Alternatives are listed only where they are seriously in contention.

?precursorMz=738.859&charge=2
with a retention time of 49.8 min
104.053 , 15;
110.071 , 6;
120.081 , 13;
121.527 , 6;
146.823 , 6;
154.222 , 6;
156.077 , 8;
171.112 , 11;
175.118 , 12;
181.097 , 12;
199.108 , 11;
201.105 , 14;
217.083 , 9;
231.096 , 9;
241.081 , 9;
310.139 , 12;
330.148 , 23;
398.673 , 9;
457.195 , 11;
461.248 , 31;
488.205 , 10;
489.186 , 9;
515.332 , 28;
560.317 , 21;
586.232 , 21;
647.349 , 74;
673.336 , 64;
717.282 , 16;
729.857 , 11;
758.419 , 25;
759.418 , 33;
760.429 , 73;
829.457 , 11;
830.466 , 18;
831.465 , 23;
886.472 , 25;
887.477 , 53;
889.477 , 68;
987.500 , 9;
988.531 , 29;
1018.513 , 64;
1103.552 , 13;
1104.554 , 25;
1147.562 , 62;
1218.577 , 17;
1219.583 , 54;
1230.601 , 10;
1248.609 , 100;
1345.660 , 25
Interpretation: MPTEEEISVSAAGR
How sure: 90%
Mods: none | Chemical formula: C60H101N17O24S | Calculated mass: 1475.6926 Da | Explained intensity: 61% | Backbone bonds with an ion: 10 of 13 | Protein: Tsp1 domain TSP12 (Precursor),related protein (TGME49_279420, S8G720) | Residues: 917-930 | Measured neutral mass: 1475.703 Da | Stretches of unproven order: S10-G13
Annotated peaks: 104.053 imm. M | 171.112 internal PT-CO | 175.118 y1 | 181.097 internal PT-H2O | 199.108 internal PT | 201.105 a2 | 231.096 internal TE | 330.148 b3 | 457.195 internal PTEE | 461.248 y5 | 489.186 internal TEEE | 560.317 y6 | 647.349 y7 | 673.336 y13^2 | 717.282 b6 | 729.857 precursor-H2O^2 | 760.429 y8 | 889.477 y9 | 1018.513 y10 | 1147.562 y11 | 1230.601 y12-H2O | 1248.609 y12 | 1345.660 y13
Likely co-fragmented peptide: SGIDDTGAGADAGVLR [z=2] - 515.332 y5 | 758.419 y8 | 829.457 y9 | 886.472 y10

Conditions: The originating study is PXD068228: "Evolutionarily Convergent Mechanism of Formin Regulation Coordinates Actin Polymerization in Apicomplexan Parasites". Organism: Toxoplasma gondii ME49. Proteins were digested with trypsin. Tandem mass spectra were obtained on Orbitrap Eclipse.